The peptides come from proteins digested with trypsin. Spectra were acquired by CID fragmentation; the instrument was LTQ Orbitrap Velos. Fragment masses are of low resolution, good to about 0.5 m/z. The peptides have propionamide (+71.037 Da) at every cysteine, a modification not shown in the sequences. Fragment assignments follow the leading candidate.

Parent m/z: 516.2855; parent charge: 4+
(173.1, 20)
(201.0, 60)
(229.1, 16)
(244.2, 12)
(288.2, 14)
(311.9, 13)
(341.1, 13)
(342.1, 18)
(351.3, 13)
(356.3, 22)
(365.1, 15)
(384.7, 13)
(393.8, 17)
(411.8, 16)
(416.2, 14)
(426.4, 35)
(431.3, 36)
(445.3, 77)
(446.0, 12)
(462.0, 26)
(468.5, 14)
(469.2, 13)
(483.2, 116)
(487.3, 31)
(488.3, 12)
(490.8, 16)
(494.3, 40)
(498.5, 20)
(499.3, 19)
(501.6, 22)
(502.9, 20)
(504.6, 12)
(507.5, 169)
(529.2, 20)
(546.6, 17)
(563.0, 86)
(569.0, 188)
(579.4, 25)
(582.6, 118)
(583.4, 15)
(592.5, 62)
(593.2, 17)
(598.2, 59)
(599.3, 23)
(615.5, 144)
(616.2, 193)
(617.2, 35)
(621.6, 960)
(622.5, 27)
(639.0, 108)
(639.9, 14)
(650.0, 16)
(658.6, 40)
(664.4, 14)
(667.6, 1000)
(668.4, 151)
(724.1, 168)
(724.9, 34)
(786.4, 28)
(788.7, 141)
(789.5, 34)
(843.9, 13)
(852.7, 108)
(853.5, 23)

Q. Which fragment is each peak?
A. 173.1 (a2); 201.0 (b2); 426.4 (y11^3); 483.2 (y13^3); 487.3 (b5); 488.3 (b5+i); 494.3 (y4); 569.0 (y15^3); 582.6 (y10^2); 598.2 (b6-H2O); 615.5 (y17-H2O^3); 616.2 (b6); 617.2 (b6+i); 639.0 (y11^2); 667.6 (y12^2); 724.1 (y13^2); 786.4 (b8); 788.7 (y14^2); 852.7 (y15^2); 853.5 (b16^2)

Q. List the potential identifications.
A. AESAQELGLEVLAEKHPLK
Probability: 0.99

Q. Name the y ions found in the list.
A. y4, y10, y11, y12, y13, y14 and y15.

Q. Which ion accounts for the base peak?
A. The peak at m/z 667.6 belongs to y12^2, i.e. the last 12 residues (GLEVLAEKHPLK), charge 2+.

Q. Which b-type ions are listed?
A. b2, b5, b6, b8 and b16.